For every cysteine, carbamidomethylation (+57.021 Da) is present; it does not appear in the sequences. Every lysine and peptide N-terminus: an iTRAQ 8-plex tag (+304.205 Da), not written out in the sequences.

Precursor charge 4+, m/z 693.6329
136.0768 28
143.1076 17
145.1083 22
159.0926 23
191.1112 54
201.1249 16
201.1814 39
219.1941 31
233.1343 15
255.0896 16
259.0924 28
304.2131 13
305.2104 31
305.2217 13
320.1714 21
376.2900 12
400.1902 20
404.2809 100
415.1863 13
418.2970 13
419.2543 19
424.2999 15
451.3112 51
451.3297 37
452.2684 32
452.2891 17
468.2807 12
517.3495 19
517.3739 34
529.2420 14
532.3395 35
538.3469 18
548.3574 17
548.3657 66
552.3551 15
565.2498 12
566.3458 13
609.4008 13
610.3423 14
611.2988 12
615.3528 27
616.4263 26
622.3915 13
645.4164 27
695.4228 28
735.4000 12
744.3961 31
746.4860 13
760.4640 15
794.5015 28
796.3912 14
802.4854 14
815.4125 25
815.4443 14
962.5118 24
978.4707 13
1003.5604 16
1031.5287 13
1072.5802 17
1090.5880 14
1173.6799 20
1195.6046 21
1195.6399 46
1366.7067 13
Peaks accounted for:
ion	m/z
b1	404.2809
y2	548.3657
y1	451.3112
b2	517.3739
whole tag	305.2104
y3	695.4228
y4	794.5015
b3	616.4263
b9-H2O	1072.5802
b8	1003.5604
b5	802.4854
b9	1090.5880
b11	1366.7067
a1	376.2900
First choice: VIVEGSGGSFEIGGGDLVVFPK
Assignment confidence: 0.90
Modifications: only the fixed ones
Chemical formula: C113[13C]14H203N29[15N]2O37
Monoisotopic mass: 2770.5367 Da
Precursor mass error: -12.3 ppm
Matched intensity: 31%
Backbone bonds with an ion: 11 of 21
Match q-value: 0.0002
Protein: (S)-ureidoglycine aminohydrolase cupin domain-containing protein (Ahy_A05g023864, A0A445D4R0)
Organism: Arachis hypogaea
Measured neutral mass: 2770.502 Da

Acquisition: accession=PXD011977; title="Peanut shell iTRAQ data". The analysed material came from Arachis hypogaea. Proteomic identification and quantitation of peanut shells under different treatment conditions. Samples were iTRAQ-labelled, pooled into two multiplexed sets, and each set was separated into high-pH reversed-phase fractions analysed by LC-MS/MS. Sample conditions: run type: fraction series; material: shell; extract: high-pH reversed-phase peptide fraction; itraq channels: mixed treatment conditions. Enzyme: trypsin. For these measurements the instrument was TripleTOF 5600.